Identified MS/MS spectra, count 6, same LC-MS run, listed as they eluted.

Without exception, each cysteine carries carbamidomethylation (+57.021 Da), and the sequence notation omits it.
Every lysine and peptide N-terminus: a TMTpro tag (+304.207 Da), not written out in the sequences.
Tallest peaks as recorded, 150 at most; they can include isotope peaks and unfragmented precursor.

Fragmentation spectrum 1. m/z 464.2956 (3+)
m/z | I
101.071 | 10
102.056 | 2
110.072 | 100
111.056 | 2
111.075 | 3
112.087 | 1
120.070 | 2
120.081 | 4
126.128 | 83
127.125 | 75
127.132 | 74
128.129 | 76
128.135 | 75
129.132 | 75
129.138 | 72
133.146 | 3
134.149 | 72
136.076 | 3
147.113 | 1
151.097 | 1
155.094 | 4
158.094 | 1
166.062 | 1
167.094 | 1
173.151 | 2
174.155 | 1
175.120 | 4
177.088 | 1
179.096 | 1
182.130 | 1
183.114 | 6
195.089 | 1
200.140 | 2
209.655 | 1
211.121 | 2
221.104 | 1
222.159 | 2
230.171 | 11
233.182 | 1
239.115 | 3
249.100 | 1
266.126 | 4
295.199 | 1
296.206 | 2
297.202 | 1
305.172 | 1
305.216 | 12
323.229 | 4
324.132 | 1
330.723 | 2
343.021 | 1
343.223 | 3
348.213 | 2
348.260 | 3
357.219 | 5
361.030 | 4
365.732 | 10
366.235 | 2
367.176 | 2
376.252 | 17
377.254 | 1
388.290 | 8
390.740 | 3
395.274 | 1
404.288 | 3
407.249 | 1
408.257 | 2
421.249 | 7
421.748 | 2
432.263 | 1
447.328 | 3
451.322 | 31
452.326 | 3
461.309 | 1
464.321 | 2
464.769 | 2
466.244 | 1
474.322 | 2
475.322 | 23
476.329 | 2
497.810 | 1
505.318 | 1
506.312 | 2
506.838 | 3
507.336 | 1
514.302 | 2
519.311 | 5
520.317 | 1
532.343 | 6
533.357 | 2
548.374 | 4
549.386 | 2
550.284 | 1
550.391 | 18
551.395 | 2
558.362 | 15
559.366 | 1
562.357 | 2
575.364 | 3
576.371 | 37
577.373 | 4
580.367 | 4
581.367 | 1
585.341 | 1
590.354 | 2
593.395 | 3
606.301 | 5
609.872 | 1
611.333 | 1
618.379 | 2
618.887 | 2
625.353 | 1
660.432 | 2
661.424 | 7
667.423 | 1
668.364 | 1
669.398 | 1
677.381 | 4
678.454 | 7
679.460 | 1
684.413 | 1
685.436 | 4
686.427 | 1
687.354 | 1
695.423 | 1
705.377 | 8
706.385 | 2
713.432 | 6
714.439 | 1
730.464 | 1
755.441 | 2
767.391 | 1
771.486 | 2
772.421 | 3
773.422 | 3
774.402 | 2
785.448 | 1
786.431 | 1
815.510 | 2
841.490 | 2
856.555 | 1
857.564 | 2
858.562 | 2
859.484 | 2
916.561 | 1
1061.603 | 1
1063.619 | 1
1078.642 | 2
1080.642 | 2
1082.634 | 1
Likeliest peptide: AVTHQVK, probability 99%
Molecular formula: C50[13C]14H109N13[15N]4O16; Calculated mass: 1389.8589 Da
Fragment matches: {"110.072": "H immonium", "126.128": "tag reporter", "128.129": "tag reporter", "128.135": "tag reporter", "129.132": "tag reporter", "127.125": "tag reporter", "127.132": "tag reporter", "129.138": "tag reporter", "134.149": "tag reporter", "576.371": "b3", "451.322": "y1", "475.322": "b2", "550.391": "y2", "376.252": "b1", "558.362": "b3-H2O", "305.216": "whole tag", "101.071": "Q immonium", "678.454": "y3", "661.424": "y3-NH3", "421.249": "b5^2+", "713.432": "b4", "357.219": "b4^2+", "266.126": "internal-HQ", "577.373": "b3 isotope", "548.374": "a3", "685.436": "a4", "348.260": "a1", "447.328": "a2", "133.146": "tag reporter", "239.115": "internal-TH", "111.075": "H immonium isotope", "452.326": "y1 isotope", "551.395": "y2 isotope", "476.329": "b2 isotope", "348.213": "b4-H2O^2+", "367.176": "internal-THQ", "211.121": "internal-TH-CO", "421.748": "b5^2+ isotope", "815.510": "y4", "408.257": "y4^2+", "841.490": "b5", "221.104": "internal-TH-H2O", "377.254": "b1 isotope", "466.244": "internal-VTHQ", "695.423": "b4-H2O", "916.561": "y5", "714.439": "b4 isotope", "679.460": "y3 isotope", "559.366": "b3-H2O isotope"}

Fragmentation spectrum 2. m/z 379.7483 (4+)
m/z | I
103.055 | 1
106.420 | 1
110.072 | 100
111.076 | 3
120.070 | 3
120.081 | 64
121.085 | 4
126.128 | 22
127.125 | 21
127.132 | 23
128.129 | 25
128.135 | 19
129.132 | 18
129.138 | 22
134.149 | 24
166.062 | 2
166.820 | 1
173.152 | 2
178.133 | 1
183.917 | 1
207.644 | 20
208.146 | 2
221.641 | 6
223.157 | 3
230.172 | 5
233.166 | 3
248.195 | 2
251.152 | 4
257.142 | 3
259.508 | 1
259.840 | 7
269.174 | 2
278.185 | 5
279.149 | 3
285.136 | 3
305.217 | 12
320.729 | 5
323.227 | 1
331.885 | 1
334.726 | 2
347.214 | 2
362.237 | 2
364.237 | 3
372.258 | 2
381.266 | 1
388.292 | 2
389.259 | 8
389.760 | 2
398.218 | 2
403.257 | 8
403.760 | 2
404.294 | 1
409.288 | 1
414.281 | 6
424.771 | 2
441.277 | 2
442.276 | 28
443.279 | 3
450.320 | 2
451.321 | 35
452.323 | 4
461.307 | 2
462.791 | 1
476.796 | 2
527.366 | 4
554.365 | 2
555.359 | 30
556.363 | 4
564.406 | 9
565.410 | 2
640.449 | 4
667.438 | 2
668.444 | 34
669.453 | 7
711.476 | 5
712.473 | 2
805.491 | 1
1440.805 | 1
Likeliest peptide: HLIHFLK, probability 99%
Molecular formula: C61[13C]14H120N14[15N]4O14; Calculated mass: 1514.9582 Da
Fragment matches: {"110.072": "H immonium", "120.081": "F immonium", "451.321": "y1", "668.444": "b3", "555.359": "b2", "442.276": "b1", "128.129": "tag reporter", "134.149": "tag reporter", "127.132": "tag reporter", "129.138": "tag reporter", "126.128": "tag reporter", "127.125": "tag reporter", "128.135": "tag reporter", "129.132": "tag reporter", "305.217": "whole tag", "564.406": "y2", "403.257": "b4^2+", "669.453": "b3 isotope", "221.641": "b1^2+", "414.281": "a1", "711.476": "y3", "278.185": "b2^2+", "556.363": "b2 isotope", "452.323": "y1 isotope", "251.152": "internal-IH", "527.366": "a2", "640.449": "a3", "121.085": "F immonium isotope", "111.076": "H immonium isotope", "443.279": "b1 isotope", "223.157": "internal-IH-CO", "257.142": "internal-HF-CO", "364.237": "internal-LIH", "285.136": "internal-HF", "269.174": "b4^3+", "334.726": "b3^2+", "403.760": "b4^2+ isotope", "565.410": "y2 isotope", "398.218": "internal-IHF", "424.771": "y4^2+", "712.473": "y3 isotope"}

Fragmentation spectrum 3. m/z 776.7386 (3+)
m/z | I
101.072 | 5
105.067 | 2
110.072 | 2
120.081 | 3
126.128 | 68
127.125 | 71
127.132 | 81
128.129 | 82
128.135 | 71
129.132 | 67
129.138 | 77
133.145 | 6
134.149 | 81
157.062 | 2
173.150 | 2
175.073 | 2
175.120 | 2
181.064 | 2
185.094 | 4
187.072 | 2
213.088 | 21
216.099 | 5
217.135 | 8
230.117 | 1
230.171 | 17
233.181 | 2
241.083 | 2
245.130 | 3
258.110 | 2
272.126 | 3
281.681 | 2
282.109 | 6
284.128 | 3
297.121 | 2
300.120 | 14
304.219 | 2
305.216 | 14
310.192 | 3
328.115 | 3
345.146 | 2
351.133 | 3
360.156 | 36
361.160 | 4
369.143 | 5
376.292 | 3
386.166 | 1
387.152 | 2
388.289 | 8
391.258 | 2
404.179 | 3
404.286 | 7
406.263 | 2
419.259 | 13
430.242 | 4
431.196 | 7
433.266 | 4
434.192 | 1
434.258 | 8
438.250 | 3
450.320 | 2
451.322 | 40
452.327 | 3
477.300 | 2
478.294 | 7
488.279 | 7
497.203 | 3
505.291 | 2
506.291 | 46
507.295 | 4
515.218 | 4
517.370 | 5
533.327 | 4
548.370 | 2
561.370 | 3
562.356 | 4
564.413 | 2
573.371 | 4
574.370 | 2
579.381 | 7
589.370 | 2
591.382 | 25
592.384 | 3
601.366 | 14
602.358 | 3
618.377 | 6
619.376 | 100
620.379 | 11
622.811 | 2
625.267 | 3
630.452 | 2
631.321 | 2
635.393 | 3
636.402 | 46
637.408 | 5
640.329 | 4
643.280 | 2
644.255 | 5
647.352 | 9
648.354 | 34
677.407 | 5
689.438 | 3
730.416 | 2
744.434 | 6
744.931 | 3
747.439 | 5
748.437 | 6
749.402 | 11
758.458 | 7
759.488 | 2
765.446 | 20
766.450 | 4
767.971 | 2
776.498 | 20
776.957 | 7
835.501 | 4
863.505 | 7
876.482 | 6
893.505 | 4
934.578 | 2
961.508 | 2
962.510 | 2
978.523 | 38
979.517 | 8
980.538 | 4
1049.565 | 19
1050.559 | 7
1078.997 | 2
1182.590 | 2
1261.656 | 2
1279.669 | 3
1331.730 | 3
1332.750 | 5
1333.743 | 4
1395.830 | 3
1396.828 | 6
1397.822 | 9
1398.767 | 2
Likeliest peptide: NSLPFDAPDSSQEGQK, probability 99%
Molecular formula: C88[13C]14H160N22[15N]4O35; Calculated mass: 2327.1890 Da
Fragment matches: {"619.376": "b3", "128.129": "tag reporter", "127.132": "tag reporter", "134.149": "tag reporter", "129.138": "tag reporter", "128.135": "tag reporter", "127.125": "tag reporter", "126.128": "tag reporter", "129.132": "tag reporter", "506.291": "b2", "636.402": "y3", "451.322": "y1", "978.523": "b6", "360.156": "internal-PFD", "591.382": "a3", "213.088": "internal-PD", "765.446": "y4", "1049.565": "b7", "601.366": "b3-H2O", "300.120": "internal-PDS", "305.216": "whole tag", "419.259": "b1", "620.379": "b3 isotope", "217.135": "internal-PF-CO", "863.505": "b5", "1050.559": "b7 isotope", "579.381": "y2", "488.279": "b2-H2O", "431.196": "internal-PFDA", "478.294": "a2", "876.482": "y5-NH3", "133.145": "tag reporter", "282.109": "internal-PDS-H2O", "747.439": "y4-H2O", "216.099": "internal-SQ", "644.255": "internal-PDSSQE", "101.072": "Q immonium", "637.408": "y3 isotope", "562.356": "y2-NH3", "766.450": "y4 isotope", "640.329": "y9^2+", "893.505": "y5", "361.160": "internal-PFD isotope", "835.501": "a5", "980.538": "y6", "507.295": "b2 isotope", "185.094": "internal-PD-CO", "310.192": "y3-NH3^2+", "438.250": "y5-H2O^2+", "245.130": "internal-PF", "284.128": "internal-DAP", "592.384": "a3 isotope", "561.370": "y2-H2O", "452.327": "y1 isotope", "120.081": "F immonium", "631.321": "y9-H2O^2+", "1182.590": "y8", "961.508": "b6-NH3", "387.152": "internal-PDSS", "187.072": "internal-DA", "962.510": "b6-NH3 isotope", "281.681": "y2-NH3^2+", "157.062": "internal-SS-H2O", "258.110": "internal-QE", "175.073": "internal-SS"}

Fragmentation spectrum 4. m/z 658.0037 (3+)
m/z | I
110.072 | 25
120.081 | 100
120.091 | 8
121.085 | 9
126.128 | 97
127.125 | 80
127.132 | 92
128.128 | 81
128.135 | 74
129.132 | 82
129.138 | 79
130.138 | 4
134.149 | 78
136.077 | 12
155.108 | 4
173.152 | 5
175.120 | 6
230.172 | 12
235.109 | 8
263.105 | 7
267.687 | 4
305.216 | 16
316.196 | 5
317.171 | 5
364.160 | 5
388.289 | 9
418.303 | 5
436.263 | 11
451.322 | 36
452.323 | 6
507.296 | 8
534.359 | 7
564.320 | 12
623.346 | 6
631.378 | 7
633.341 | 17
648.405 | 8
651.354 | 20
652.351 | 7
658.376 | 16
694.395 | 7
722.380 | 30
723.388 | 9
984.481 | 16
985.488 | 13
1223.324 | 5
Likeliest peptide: MAGSAFDFENM(ox)K, probability 99%
Molecular formula: C74[13C]14H136N16[15N]4O26S2; Calculated mass: 1970.9727 Da
Fragment matches: {"120.081": "F immonium", "126.128": "tag reporter", "127.132": "tag reporter", "129.132": "tag reporter", "128.128": "tag reporter", "127.125": "tag reporter", "129.138": "tag reporter", "134.149": "tag reporter", "128.135": "tag reporter", "451.322": "y1", "722.380": "b5", "651.354": "b4", "633.341": "b4-H2O", "305.216": "whole tag", "984.481": "b7", "985.488": "b7 isotope", "564.320": "b3", "436.263": "b1", "723.388": "b5 isotope", "121.085": "F immonium isotope", "648.405": "y3-CH4SO", "507.296": "b2", "235.109": "internal-FD-CO", "263.105": "internal-FD", "694.395": "y3-H2O", "534.359": "y2-CH4SO", "452.323": "y1 isotope", "130.138": "tag reporter"}

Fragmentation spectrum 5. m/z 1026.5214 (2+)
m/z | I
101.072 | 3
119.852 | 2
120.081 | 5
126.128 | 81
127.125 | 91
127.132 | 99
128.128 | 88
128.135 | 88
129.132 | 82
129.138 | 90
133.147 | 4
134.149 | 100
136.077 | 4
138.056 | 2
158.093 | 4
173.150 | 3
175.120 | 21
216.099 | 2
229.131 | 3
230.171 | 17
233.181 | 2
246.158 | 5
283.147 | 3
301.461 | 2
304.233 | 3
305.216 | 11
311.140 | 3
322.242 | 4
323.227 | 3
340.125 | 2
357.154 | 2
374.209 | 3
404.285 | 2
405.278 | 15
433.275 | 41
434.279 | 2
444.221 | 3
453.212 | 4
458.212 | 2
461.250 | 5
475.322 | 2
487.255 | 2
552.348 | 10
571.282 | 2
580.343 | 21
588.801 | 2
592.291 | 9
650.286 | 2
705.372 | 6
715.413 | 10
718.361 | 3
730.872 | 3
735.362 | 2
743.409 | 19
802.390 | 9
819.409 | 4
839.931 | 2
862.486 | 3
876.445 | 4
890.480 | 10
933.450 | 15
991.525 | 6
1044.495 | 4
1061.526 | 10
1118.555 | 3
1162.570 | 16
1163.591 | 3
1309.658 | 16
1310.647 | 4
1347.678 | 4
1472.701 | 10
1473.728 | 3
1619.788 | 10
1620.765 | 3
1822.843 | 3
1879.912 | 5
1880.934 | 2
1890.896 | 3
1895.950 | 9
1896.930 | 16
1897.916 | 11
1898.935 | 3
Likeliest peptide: QFYFTQGGNLMSQAR, probability 99%
Molecular formula: C85[13C]7H139N23[15N]2O26S; Calculated mass: 2051.0219 Da
Fragment matches: {"134.149": "tag reporter", "127.132": "tag reporter", "127.125": "tag reporter", "129.138": "tag reporter", "128.128": "tag reporter", "128.135": "tag reporter", "129.132": "tag reporter", "126.128": "tag reporter", "433.275": "b1", "175.120": "y1", "580.343": "b2", "743.409": "b3", "1162.570": "y11", "405.278": "a1", "305.216": "whole tag", "1061.526": "y10", "890.480": "b4", "1472.701": "y13", "715.413": "a3", "1619.788": "y14", "552.348": "a2", "592.291": "y5", "802.390": "y7-NH3", "705.372": "y6", "991.525": "b5", "246.158": "y2", "461.250": "y4", "120.081": "F immonium", "136.077": "Y immonium", "1044.495": "y10-NH3", "158.093": "y1-NH3", "876.445": "y8", "819.409": "y7", "1347.678": "b9", "133.147": "tag reporter", "311.140": "internal-FY", "101.072": "Q immonium", "862.486": "a4", "229.131": "y2-NH3", "283.147": "internal-FY-CO", "444.221": "y4-NH3", "434.279": "b1 isotope", "357.154": "internal-QGGN", "216.099": "internal-SQ", "458.212": "internal-FYF"}

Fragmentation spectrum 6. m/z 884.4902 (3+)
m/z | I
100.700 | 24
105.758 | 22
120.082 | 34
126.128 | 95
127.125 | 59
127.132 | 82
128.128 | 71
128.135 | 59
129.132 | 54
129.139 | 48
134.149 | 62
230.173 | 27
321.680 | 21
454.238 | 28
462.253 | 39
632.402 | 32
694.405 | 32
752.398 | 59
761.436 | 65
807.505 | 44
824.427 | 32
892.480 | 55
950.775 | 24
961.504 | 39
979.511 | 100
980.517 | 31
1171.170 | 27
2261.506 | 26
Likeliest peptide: EVVEMSPLENAIEVLENK, probability 90%
Molecular formula: C104[13C]14H197N23[15N]4O38S; Calculated mass: 2650.4385 Da
Fragment matches: {"979.511": "b6", "126.128": "tag reporter", "127.132": "tag reporter", "128.128": "tag reporter", "761.436": "b4", "134.149": "tag reporter", "127.125": "tag reporter", "128.135": "tag reporter", "892.480": "b5", "129.132": "tag reporter", "129.139": "tag reporter", "807.505": "y4", "961.504": "b6-H2O", "632.402": "b3", "694.405": "y3", "980.517": "b6 isotope"}

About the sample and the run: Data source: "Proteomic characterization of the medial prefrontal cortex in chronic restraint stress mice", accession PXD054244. This sample is of Mus musculus origin. The sample: material: medial prefrontal cortex. Digested with trypsin. Tandem mass spectra were obtained on Orbitrap Fusion Lumos.